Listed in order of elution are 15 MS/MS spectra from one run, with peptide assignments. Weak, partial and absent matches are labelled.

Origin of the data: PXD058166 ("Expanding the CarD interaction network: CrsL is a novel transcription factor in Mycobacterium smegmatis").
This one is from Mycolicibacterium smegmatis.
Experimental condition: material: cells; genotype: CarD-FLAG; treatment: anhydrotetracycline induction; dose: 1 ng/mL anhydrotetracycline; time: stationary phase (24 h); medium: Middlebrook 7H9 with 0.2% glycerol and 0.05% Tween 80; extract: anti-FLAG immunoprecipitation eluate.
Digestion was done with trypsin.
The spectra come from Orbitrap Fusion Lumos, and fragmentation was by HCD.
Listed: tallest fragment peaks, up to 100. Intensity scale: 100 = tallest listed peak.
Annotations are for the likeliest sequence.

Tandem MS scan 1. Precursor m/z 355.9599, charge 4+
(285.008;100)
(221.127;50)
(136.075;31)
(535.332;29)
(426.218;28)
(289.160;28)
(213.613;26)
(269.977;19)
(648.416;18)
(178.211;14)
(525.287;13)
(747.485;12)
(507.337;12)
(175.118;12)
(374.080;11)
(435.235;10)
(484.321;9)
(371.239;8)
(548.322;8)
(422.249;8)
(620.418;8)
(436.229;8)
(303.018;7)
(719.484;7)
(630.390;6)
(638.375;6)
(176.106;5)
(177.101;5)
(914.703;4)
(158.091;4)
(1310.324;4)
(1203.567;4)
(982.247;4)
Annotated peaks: 158.09: y1-NH3, 175.12: y1, 213.61: y4 2+, 221.13: a2, 289.16: y3, 422.25: int. PRPA, 426.22: y4, 525.29: y5, 535.33: int. PRPAL, 638.38: y6, 648.42: int. PRPALI
Rank 1: TFPRPALIVHGGR
Posterior probability: 90%
Alternative assignments: nothing close
Mass error: +0.4 ppm | Intensity explained: 43% | Neutral mass: 1419.810 Da

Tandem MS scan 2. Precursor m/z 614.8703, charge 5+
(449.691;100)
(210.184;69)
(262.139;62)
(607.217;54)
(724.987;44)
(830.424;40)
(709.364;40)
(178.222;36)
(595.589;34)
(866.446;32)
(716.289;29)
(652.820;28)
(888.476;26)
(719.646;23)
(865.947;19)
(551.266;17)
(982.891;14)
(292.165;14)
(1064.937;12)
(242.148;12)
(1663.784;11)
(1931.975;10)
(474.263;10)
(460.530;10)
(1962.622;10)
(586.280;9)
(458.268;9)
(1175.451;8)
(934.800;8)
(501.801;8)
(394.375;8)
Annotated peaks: -
Rank 1: unidentified
Neutral mass: 3069.315 Da

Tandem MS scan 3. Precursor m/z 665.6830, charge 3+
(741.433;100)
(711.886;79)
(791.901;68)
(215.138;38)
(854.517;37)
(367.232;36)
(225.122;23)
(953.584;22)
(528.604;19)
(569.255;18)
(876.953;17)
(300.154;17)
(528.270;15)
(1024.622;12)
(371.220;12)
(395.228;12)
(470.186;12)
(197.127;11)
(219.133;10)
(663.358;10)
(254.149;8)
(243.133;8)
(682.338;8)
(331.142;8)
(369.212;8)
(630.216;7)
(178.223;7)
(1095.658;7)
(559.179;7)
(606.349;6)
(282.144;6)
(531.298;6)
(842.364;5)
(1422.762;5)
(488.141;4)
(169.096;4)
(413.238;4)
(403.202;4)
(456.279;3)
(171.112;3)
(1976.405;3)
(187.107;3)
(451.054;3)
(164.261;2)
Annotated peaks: -
Rank 1: unknown
Neutral mass: 1994.027 Da

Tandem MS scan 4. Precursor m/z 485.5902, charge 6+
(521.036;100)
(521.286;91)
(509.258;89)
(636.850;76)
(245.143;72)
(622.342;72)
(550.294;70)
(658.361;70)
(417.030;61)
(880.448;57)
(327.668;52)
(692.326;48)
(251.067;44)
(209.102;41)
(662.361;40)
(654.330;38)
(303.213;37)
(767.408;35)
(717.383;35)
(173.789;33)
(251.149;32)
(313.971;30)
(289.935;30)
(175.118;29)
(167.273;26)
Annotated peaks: 175.12: y1, 245.14: y4 2+, 303.21: y2, 509.26: y8 2+, 550.29: b5, 622.34: y10 2+, 654.33: int. PNRTAN, 717.38: y6, 880.45: y7
Rank 1: VAHIEYDPNRTANIALLHYLDGEKR
Posterior probability: 90%
Alternative assignments: nothing close
Mass error: -0.5 ppm | Intensity explained: 38% | Neutral mass: 2907.498 Da

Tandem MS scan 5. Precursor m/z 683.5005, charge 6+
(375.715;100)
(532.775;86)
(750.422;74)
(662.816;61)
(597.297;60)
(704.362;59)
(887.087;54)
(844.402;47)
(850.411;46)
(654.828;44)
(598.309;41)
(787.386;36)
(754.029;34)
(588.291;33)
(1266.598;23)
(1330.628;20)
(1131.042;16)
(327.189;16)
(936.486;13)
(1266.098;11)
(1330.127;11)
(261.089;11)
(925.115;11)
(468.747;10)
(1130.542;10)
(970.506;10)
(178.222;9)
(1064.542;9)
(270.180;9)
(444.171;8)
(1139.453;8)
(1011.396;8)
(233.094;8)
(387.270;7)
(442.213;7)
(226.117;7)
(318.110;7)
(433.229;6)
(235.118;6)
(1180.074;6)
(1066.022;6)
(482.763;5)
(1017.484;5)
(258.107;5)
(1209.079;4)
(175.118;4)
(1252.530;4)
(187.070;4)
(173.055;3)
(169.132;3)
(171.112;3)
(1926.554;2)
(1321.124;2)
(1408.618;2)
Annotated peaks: 173.06: int. DG, 175.12: y1, 187.07: int. EG, 233.09: int. ME-CO, 235.12: int. PH, 258.11: int. EGA, 261.09: int. ME, 270.18: int. GVL, 318.11: int. MEG, 327.19: y5 2+, 375.72: y6 2+, 387.27: y3, 433.23: y7 2+, 442.21: y12 3+, 468.75: y8 2+, 482.76: b8 2+, 532.78: y10 2+, 588.29: y11-H2O 2+, 597.30: y11 2+, 654.83: b12 2+, 662.82: y12 2+, 704.36: b13 2+, 750.42: y6, 754.03: b21 3+, 844.40: b24 3+, 887.09: b25 3+, 936.49: y8, 1064.54: y10, 1066.02: b20 2+, 1130.54: b21 2+, 1131.04: b21 2+ isotope, 1180.07: b22 2+, 1266.10: b24 2+, 1266.60: b24 2+ isotope, 1321.12: b25-H2O 2+, 1330.13: b25 2+, 1330.63: b25 2+ isotope
Rank 1: LRVITHEDGTEGVLSDGDHVEVGDQLMEGAADPHEVLR
Posterior probability: 90%
Alternative assignments: nothing close
Mass error: -0.2 ppm | Intensity explained: 81% | Neutral mass: 4094.959 Da

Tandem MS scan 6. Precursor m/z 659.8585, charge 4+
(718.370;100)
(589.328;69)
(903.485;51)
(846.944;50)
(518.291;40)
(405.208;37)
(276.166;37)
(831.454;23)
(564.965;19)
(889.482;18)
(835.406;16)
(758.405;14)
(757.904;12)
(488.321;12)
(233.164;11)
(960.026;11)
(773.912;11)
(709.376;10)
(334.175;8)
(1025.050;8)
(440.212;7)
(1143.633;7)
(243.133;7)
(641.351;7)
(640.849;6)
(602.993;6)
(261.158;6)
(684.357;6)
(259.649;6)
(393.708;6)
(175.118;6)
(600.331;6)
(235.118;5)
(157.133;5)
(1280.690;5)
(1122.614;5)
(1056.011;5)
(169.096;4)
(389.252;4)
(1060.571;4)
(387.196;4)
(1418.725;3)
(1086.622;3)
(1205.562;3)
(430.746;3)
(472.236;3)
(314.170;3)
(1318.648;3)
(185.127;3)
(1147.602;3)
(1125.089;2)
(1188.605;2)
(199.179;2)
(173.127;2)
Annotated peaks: 157.13: int. AL-CO, 175.12: y1, 185.13: int. AL, 233.16: a2, 235.12: int. PH, 243.13: int. IE, 259.65: y4 2+, 261.16: b2, 276.17: y2, 314.17: int. IEA, 387.20: y3-H2O, 389.25: b3, 405.21: y3, 430.75: b8 2+, 488.32: b4, 518.29: y4, 564.97: b16 3+, 589.33: y5, 640.85: y12 2+, 641.35: y12 2+ isotope, 709.38: y13 2+, 718.37: y6, 757.90: y14 2+, 758.41: y14 2+ isotope, 831.45: y7, 846.94: b16 2+, 903.49: b17 2+, 960.03: b18 2+, 1122.61: b10, 1143.63: y11, 1280.69: y12
Rank 1: IFKVGDTVVYPHHGAALIEAIETR
Posterior probability: 99%
Alternative assignments: nothing close
Mass error: -2.8 ppm | Intensity explained: 81% | Neutral mass: 2635.405 Da

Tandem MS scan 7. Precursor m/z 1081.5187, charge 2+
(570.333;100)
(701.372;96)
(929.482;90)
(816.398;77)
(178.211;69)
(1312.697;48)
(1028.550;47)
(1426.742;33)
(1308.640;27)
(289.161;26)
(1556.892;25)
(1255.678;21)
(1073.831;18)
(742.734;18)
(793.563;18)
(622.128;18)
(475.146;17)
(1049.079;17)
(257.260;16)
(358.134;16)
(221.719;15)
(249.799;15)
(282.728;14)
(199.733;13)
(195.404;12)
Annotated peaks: 289.16: y2, 358.13: int. GDNA, 570.33: y5, 701.37: y6, 816.40: y7, 929.48: y8, 1028.55: y9, 1255.68: y12, 1312.70: y13, 1426.74: y14
Rank 1: SYGDNAQNGGGLVIDMPALNR
Posterior probability: 90%
Alternative assignments: nothing close
Mass error: +0.3 ppm | Intensity explained: 64% | Neutral mass: 2161.023 Da

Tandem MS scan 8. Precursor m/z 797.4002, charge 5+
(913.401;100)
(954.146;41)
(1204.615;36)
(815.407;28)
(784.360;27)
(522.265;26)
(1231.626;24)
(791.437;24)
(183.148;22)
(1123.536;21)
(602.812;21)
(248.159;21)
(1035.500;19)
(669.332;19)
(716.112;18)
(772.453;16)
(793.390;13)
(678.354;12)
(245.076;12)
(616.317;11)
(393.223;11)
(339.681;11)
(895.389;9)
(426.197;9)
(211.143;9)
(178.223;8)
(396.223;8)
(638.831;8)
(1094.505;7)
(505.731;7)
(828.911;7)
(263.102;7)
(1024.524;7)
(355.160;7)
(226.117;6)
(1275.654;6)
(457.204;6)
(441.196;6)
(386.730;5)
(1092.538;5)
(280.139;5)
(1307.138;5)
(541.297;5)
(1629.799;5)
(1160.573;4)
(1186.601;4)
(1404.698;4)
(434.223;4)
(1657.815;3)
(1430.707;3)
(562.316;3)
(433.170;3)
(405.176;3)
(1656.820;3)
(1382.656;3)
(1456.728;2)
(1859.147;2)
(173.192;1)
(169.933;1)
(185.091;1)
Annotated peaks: 183.15: int. PI-CO, 185.09: int. PS, 211.14: int. PI, 226.12: int. PQ, 245.08: int. DE, 248.16: y2, 263.10: int. FD, 280.14: b3, 355.16: int. PQE, 386.73: y7 2+, 393.22: b4, 426.20: int. PQEA, 433.17: int. PDGY, 434.22: y4, 441.20: int. PLDD, 457.20: b8 2+, 505.73: b9 2+, 522.27: b5, 541.30: int. PSATAL, 562.32: y5, 602.81: y11 2+, 669.33: b6, 772.45: y7, 784.36: b7, 815.41: y15 2+, 895.39: b8-H2O, 913.40: b8, 954.15: y27 3+, 1035.50: y19 2+, 1123.54: b10, 1160.57: y21 2+, 1186.60: y11-H2O, 1204.62: y11, 1275.65: y12, 1404.70: y13, 1430.71: y27 2+, 1629.80: y15, 1657.82: y31 2+
Rank 1: HAAIEFDEPIPSATALHLPLDDPQEAPDGYPIKADTK
Posterior probability: 99%
Alternative assignments: nothing close
Mass error: +0.2 ppm | Intensity explained: 75% | Neutral mass: 3981.965 Da

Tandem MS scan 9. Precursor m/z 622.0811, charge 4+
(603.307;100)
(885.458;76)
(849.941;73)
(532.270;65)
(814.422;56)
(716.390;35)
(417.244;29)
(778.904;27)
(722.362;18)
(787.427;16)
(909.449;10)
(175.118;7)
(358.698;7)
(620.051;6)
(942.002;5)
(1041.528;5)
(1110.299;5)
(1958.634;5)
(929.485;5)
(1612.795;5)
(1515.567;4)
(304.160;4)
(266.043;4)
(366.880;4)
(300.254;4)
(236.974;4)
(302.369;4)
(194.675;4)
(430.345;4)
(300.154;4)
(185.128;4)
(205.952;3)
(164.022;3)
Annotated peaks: 175.12: y1, 185.13: int. LA, 300.15: int. LAD, 304.16: y2, 358.70: y6 2+, 417.24: y3, 532.27: y4, 603.31: y5, 716.39: y6, 722.36: b13 2+, 778.90: b14 2+, 787.43: y7, 814.42: b15 2+, 849.94: b16 2+, 885.46: b17 2+, 929.49: y18 2+, 942.00: b18 2+
Rank 1: KLAWETSAAERAELAAALADIER
Posterior probability: 99%
Alternative assignments: nothing close
Mass error: -0.8 ppm | Intensity explained: 88% | Neutral mass: 2484.295 Da

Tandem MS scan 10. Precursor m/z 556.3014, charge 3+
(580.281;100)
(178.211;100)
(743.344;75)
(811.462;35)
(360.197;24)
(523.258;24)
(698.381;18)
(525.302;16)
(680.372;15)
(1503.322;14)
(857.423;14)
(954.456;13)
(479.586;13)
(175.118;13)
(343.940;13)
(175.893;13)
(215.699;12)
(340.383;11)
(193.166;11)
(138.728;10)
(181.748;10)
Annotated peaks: 175.12: y1, 360.20: y4, 523.26: y5, 580.28: y6, 680.37: b8-H2O, 698.38: b8, 743.34: y7, 811.46: b9
Rank 1: LTGGQLAGLLYGYGGAR
Posterior probability: 90%
Alternative assignments: nothing close
Mass error: -0.9 ppm | Intensity explained: 55% | Neutral mass: 1665.882 Da

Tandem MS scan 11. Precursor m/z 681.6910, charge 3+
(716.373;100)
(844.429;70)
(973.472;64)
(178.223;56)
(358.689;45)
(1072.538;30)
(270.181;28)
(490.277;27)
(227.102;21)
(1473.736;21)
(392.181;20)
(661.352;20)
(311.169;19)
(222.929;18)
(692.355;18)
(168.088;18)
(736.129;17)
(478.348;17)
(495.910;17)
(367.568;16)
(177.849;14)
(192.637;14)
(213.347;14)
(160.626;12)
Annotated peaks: 227.10: int. PE, 270.18: b3, 311.17: int. PNV, 358.69: y6 2+, 392.18: int. LYD, 490.28: y4, 661.35: b6, 716.37: y6, 844.43: y8, 973.47: y9, 1072.54: y10
Rank 1: GVLYDLPNVVEGAPEMLAR
Posterior probability: 90%
Alternative assignments: nothing close
Mass error: +0.2 ppm | Intensity explained: 64% | Neutral mass: 2042.051 Da

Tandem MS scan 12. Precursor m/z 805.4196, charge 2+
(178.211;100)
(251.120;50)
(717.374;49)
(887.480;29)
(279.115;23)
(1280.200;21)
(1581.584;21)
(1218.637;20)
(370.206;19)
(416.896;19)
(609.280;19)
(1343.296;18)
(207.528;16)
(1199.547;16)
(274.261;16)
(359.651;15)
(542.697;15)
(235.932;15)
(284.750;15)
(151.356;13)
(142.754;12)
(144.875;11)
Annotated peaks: 251.12: a2, 279.12: b2, 370.21: int. GPSK, 717.37: y7, 887.48: y9, 1218.64: y12
Rank 1: MFLSMLGIGPSKTEV
Posterior probability: 90%
Alternative assignments: nothing close
Mass error: -0.6 ppm | Intensity explained: 36% | Neutral mass: 1608.825 Da

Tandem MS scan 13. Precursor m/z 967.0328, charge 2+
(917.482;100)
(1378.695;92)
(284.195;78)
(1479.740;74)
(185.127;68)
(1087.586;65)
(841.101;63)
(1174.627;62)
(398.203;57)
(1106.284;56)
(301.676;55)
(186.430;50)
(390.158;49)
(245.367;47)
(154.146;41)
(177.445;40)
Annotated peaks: 185.13: b2, 284.20: b3, 917.48: y8, 1087.59: y10, 1174.63: y11, 1378.70: y13, 1479.74: y14
Rank 1: ALVIGTGFSGLGMAIELQR
Posterior probability: 90%
Alternative assignments: nothing close
Mass error: +0.4 ppm | Intensity explained: 54% | Neutral mass: 1932.051 Da

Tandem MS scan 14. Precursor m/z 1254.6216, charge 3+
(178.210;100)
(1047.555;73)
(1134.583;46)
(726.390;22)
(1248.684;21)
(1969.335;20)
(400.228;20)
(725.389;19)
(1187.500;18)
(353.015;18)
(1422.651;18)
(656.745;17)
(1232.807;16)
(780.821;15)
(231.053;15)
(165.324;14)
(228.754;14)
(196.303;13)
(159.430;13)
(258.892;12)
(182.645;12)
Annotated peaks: 400.23: y3, 725.39: y6, 1047.56: y10, 1134.58: y11, 1187.50: b12
Rank 1: GVANDPNQNGGYPEFLASVVGANGSVISPGPAPLDQPR
Posterior probability: 60%
Alternative assignments: nothing close
Neutral mass: 3760.843 Da

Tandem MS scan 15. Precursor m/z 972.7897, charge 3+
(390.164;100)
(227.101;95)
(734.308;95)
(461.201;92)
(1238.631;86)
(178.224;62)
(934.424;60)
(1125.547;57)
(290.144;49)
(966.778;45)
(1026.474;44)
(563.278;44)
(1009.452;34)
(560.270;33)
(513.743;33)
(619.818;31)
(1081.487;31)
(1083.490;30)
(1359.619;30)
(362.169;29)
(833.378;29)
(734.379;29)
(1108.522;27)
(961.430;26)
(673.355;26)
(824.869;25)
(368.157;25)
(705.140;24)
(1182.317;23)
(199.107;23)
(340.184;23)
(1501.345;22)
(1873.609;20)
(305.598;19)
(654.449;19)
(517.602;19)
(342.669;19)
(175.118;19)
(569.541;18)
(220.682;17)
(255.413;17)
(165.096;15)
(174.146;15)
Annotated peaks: -
Rank 1: unknown
Neutral mass: 2915.347 Da